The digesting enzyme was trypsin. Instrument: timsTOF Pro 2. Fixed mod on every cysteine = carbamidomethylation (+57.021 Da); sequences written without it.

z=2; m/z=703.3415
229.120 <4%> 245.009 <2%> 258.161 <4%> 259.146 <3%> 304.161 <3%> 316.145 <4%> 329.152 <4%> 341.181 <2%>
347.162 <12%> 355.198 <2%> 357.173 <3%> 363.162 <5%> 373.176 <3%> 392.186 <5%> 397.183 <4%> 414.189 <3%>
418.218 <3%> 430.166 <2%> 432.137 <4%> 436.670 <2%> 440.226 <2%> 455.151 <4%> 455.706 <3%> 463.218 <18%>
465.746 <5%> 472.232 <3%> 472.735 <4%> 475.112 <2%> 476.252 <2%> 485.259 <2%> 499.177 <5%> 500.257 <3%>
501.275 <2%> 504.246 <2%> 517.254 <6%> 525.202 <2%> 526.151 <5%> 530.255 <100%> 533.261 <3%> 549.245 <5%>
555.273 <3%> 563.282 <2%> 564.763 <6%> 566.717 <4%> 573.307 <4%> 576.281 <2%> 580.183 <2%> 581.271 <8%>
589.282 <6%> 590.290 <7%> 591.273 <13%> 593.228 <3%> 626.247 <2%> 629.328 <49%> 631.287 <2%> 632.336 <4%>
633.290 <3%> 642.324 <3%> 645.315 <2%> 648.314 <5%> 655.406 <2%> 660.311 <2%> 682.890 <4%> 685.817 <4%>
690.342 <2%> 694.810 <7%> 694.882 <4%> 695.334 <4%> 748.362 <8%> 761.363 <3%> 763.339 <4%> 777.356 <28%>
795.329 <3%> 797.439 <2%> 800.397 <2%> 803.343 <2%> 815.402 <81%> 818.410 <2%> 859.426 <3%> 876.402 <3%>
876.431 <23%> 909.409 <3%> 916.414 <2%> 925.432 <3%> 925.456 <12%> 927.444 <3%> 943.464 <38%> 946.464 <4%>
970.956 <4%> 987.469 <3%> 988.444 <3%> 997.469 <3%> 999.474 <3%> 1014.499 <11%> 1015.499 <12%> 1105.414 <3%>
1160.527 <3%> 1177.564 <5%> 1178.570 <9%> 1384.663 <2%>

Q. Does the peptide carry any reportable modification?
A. No.

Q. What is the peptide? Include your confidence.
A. DIYAQWVPEER, probability 99%

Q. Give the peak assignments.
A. b2 = 229.120; y2 = 304.161; b3 = 392.186; b4 = 463.218; y7²⁺ = 472.232; y7²⁺ M+1 = 472.735; int IYAQ = 476.252; y4 = 530.255; int YAQW = 549.245; a5 = 563.282; y9²⁺ = 589.282; b5 = 591.273; y5 = 629.328; b6 = 777.356; y6 = 815.402; b7 = 876.431; y7-H2O = 925.456; y7 = 943.464; y8-NH3 = 997.469; y8 = 1014.499; y8 M+1 = 1015.499; y9-NH3 = 1160.527; y9 = 1177.564

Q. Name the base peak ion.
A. The identity of the m/z 530.255 peak is y4: the last 4 residues (PEER), charge 1+.